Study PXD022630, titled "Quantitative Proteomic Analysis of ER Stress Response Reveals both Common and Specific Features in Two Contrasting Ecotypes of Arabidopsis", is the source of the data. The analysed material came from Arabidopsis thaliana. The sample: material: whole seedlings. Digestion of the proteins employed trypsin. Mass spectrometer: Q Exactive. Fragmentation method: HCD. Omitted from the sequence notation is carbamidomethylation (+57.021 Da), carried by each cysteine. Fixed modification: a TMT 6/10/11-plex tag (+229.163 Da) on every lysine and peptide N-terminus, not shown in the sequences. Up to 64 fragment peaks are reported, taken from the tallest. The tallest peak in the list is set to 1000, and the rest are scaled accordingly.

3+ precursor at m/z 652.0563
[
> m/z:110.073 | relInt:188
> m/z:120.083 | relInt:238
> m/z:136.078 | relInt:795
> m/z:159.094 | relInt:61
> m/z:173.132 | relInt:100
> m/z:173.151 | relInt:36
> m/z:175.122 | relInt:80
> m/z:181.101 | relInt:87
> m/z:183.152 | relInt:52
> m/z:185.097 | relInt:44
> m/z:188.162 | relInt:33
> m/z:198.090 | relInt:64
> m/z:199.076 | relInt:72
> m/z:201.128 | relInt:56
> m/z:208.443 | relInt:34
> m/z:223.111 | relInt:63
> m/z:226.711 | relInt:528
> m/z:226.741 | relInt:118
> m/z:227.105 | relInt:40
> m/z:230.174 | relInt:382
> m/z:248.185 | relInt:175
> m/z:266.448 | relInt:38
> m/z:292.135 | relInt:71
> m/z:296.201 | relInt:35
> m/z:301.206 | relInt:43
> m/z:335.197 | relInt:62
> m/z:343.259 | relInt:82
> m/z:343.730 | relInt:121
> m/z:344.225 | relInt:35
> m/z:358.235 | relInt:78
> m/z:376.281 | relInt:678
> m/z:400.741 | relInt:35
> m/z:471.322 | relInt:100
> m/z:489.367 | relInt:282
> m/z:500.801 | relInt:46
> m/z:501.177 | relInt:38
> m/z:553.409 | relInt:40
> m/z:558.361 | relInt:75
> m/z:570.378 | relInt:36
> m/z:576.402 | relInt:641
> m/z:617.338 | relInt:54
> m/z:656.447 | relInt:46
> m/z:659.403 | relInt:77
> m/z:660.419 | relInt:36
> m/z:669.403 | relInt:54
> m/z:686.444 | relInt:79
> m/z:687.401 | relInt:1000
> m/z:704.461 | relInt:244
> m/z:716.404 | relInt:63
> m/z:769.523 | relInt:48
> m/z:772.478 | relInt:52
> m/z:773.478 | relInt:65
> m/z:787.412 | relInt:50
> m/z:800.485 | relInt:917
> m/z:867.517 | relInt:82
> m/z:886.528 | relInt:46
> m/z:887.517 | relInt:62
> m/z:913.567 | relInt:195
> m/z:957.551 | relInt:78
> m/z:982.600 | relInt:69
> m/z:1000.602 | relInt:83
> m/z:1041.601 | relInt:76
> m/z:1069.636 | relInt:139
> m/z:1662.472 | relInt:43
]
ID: QLSELISSYQSLK
ID confidence: 99%
Runners-up: none close
Mods: only the fixed ones
Calculated monoisotopic mass: 1953.1188 Da
Explained intensity: 68%
Backbone bonds with an ion: 12 of 12
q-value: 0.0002
Precursor neutral mass: 1953.147 Da
Order taken from the database: none
What each peak is: 376.28: y1, 489.37: y2, 576.40: y3, 704.46: y4, 867.52: y5, 1041.60: y7, 358.24: b1, 471.32: b2, 558.36: b3, 687.40: b4, 800.49: b5, 913.57: b6, 1000.60: b7, 686.44: y4-H2O, 343.73: y4-H2O++, 344.23: y4-NH3++, 982.60: b7-H2O, 1069.64: b8-H2O, 659.40: a4, 173.13: internal LS-CO, 201.13: internal LS, 292.14: internal YQ, 136.08: imm. Y, 230.17: tag ion